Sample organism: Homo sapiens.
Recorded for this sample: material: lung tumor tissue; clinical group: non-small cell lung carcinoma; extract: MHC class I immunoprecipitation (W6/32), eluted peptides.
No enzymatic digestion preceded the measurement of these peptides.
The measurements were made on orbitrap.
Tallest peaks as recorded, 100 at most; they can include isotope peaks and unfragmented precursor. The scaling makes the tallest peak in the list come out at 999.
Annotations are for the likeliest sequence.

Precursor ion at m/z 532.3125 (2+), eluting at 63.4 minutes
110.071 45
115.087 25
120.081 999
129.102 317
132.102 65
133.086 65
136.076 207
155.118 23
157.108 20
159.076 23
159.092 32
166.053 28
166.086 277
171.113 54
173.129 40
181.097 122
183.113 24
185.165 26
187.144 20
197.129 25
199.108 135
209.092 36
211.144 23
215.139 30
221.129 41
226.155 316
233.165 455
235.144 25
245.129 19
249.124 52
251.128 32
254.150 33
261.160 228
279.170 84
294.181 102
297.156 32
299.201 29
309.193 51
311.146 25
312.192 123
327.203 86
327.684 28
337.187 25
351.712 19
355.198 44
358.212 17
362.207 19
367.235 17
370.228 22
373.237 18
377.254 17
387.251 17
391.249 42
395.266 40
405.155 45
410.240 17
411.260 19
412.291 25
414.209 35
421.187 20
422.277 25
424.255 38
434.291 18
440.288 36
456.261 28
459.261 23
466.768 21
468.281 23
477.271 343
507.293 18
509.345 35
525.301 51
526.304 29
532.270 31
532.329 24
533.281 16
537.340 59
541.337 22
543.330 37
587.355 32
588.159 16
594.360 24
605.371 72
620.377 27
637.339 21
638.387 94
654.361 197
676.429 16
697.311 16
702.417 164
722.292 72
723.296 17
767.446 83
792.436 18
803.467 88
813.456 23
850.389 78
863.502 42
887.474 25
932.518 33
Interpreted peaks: 166.086 = y1, 279.170 = y2, 477.271 = y4, 605.371 = y5, 702.417 = y6, 351.712 = y6++, 803.467 = y7, 261.160 = b2, 362.207 = b3, 459.261 = b4, 587.355 = b5, 294.181 = b5++, 932.518 = y8-H2O, 466.768 = y8-H2O++, 767.446 = b7-H2O, 233.165 = a2, 171.113 = internal TP-CO, 181.097 = internal TP-H2O, 187.144 = internal TL-CO, 197.129 = internal TL-H2O, 199.108 = internal TP, 215.139 = internal TL, 221.129 = internal FT-CO, 226.155 = internal PK, 249.124 = internal FT, 309.193 = internal TPK-H2O, 312.192 = internal PTL, 327.203 = internal TPK, 424.255 = internal TPKP, 440.288 = internal KPTL, 537.340 = internal PKPTL, 120.081 = imm. F
Rank 1: IFTPKPTLF (confidence 0.99)
Precursor mass error: -0.9 ppm
Intensity explained: 61%
Cleavages seen: 6 of 8
From protein: Progesterone-induced-blocking factor 1 (PIBF1, Q8WXW3)
Measured neutral mass: 1062.610 Da
Order not fixed by the main ion series: I1-F2, P6-T7